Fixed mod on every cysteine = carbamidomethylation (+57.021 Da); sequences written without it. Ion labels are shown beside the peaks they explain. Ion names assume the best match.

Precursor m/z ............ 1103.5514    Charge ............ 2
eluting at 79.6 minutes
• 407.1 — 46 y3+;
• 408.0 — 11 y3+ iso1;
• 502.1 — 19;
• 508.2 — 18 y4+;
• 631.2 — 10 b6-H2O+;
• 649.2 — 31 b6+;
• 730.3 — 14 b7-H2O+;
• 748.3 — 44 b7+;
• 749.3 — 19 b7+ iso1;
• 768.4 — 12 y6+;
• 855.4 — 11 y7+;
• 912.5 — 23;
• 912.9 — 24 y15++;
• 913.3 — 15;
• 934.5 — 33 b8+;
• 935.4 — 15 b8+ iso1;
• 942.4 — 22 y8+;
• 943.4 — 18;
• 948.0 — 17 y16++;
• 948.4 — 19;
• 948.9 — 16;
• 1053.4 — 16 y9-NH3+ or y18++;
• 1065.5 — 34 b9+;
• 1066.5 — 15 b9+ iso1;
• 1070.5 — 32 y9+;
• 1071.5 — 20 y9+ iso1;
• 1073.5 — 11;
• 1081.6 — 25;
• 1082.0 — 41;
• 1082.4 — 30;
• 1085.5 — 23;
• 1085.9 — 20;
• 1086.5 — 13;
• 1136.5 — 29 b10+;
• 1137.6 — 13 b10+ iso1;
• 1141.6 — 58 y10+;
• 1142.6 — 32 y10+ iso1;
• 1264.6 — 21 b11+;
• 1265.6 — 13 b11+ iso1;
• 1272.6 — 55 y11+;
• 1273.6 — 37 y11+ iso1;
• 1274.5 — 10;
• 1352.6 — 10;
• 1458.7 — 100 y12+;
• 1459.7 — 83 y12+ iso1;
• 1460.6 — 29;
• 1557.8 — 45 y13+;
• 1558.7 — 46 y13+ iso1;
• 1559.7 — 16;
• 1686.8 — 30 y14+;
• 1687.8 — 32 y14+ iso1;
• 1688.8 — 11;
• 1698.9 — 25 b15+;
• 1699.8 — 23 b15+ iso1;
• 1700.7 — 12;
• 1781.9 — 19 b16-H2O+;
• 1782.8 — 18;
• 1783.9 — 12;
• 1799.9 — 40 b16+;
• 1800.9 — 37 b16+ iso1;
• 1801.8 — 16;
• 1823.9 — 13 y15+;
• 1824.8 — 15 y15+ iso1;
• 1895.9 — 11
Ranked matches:
#1 TPIAHEVWMAQSSFLTPYK, probability 99%
Mods: none; Precursor mass error: -2.1 ppm; Matched intensity: 74%; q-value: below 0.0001; Measured neutral mass: 2205.088 Da; Order not fixed by the main ion series: T1-I3, F14-L15, P17-K19

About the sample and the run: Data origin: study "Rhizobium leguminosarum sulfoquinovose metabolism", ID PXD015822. Species: Rhizobium cf. leguminosarum. Conditions of this sample: material: whole cell lysate; treatment: sulfoquinovose. Digestion protease: trypsin. Instrument used: LTQ Orbitrap Elite. Fragmentation used: CID. Fragment m/z values are accurate only to about 0.5.